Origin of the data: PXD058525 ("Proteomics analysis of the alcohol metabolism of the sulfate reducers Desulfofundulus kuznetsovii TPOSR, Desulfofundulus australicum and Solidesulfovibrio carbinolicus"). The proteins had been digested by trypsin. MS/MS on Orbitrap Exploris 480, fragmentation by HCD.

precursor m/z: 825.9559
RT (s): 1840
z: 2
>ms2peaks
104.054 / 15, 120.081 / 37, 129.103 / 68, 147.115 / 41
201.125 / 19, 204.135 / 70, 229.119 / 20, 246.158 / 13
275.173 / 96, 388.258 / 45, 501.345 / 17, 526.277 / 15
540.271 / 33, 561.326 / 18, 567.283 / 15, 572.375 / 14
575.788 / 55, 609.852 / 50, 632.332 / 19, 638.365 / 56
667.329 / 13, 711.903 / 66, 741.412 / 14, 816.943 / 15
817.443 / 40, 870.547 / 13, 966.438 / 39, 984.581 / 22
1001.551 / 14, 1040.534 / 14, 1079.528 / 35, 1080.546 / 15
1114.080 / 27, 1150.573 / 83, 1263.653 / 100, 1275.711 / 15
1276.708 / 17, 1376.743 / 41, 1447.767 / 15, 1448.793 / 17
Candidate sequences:
  DLFGPHNANIALIAGK (almost certain)
Elemental formula: C75H119N21O21 | Monoisotopic mass: 1649.8889 Da | Precursor error: +5.0 ppm | Cleavages seen: 13 of 15 | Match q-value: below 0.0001
Fragment assignments:
1263.65: b_12
275.17: y_3
1150.57: b_11
204.14: y_2
129.10: y_1-H2O
711.90: y_14++
638.37: y_13++
575.79: b_11++
609.85: y_12++
388.26: y_4
1376.74: b_13
147.12: y_1
817.44: parent-NH3++
966.44: b_9
120.08: Imm-F
1079.53: b_10
540.27: b_10++
984.58: y_10
229.12: b_2
632.33: b_12++
201.13: a_2
561.33: y_11++
501.35: y_5
1276.71: y_13 iso1
816.94: parent-H2O++
1275.71: y_13
567.28: b_11-NH3++
1447.77: b_14
572.38: y_6
870.55: y_9
667.33: b_6